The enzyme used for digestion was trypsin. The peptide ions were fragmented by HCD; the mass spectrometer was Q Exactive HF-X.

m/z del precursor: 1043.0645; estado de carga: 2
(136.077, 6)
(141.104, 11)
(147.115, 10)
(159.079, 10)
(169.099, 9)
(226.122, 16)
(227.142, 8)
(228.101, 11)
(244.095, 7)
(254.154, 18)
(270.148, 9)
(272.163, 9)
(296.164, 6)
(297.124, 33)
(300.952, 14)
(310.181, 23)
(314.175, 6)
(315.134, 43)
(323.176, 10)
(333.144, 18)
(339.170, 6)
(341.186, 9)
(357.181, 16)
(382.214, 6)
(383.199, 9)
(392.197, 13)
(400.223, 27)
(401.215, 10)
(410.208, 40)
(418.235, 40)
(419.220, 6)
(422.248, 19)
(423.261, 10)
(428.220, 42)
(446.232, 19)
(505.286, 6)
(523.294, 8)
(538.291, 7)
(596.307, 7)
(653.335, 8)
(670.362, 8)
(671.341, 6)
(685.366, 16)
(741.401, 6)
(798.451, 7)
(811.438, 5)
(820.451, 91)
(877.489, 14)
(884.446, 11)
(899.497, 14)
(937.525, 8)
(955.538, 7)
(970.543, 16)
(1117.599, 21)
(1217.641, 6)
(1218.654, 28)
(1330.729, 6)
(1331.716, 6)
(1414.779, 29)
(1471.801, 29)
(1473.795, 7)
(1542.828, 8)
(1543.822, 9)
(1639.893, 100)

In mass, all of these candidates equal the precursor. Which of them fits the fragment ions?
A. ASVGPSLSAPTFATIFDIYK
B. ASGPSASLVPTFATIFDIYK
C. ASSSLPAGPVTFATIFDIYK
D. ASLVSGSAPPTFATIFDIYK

ASSSLPAGPVTFATIFDIYK, choice C. Matched b and y ions by option: 11 for A, 13 for B, 19 for C and 12 for D.

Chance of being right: 99%
Peak labels: y15 (1639.893), y15²⁺ (820.451), b4-H2O (315.134), b5-H2O (428.220), a5 (418.235), y13 (1471.801), y12 (1414.779), y10 (1218.654), y2 (310.181), y9 (1117.599), b5 (446.232), internal-PAGPV (422.248), b4 (333.144), internal-GPV (254.154), y8 (970.543), internal-PAG (226.122), y5 (685.366), y7 (899.497), internal-PA-CO (141.104), b3-H2O (228.101), internal-PAGP (323.176), b2 (159.079), y3 (423.261), y1 (147.115), y14 iso1 (1543.822), internal-PA (169.099), internal-PAGPVT (523.294), y14 (1542.828), b8-H2O (653.335), y6 (798.451), b7-H2O (596.307), y4 (538.291), Y immonium (136.077), b8 (671.341), y15-H2O²⁺ (811.438)